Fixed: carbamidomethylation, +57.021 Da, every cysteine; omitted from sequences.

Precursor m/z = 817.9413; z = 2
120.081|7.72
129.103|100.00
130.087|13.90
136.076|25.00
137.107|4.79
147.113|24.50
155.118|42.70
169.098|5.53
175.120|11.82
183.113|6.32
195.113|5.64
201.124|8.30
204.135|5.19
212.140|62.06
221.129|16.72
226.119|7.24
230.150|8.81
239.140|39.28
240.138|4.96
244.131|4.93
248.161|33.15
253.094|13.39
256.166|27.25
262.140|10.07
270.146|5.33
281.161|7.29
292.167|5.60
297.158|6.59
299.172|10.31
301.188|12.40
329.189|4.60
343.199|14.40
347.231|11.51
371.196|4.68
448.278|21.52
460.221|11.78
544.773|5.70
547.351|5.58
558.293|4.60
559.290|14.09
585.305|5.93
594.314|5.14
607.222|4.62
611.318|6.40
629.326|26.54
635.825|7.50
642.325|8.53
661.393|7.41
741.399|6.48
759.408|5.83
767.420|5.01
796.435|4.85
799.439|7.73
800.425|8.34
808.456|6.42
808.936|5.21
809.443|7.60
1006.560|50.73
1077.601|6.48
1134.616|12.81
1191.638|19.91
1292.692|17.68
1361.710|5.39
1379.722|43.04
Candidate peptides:
1. [Delta:H(2)C(2)]-TKSTGGAPTFNVTVTK [about even, 45%]
Precursor neutral mass: 1633.868 Da
Peaks accounted for: 147.113 -> y1; 248.161 -> y2; 347.231 -> y3; 448.278 -> y4; 547.351 -> y5; 661.393 -> y6; 808.456 -> y7; 1006.560 -> y9; 1077.601 -> y10; 1134.616 -> y11; 1191.638 -> y12; 1292.692 -> y13; 1379.722 -> y14; 256.166 -> b2; 343.199 -> b3; 558.293 -> b6; 629.326 -> b7; 544.773 -> b11^2; 594.314 -> b12^2; 129.103 -> y1-18; 130.087 -> y1-17; 230.150 -> y2-18; 1361.710 -> y14-18; 239.140 -> b2-17; 611.318 -> b7-18; 585.305 -> b12-18^2; 635.825 -> b13-18^2; 808.936 -> precursor-18^2; 169.098 -> int AP; 183.113 -> int VT-18; 201.124 -> int VT; 226.119 -> int GAP; 270.146 -> int APT; 460.221 -> int PTFN; 559.290 -> int PTFNV; 120.081 -> imm F; 809.443 -> precursor-18^2 M+1

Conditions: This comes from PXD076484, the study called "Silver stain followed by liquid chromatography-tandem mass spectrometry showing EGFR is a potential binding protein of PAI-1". Organism: Homo sapiens. Sample conditions: strain: Panc-1; material: pancreatic ductal adenocarcinoma cells; treatment: pull-down with bait Flag-PAI-1; extract: anti-Flag immunoprecipitate. Digested with trypsin. Instrument: Q Exactive Plus; fragmentation: HCD.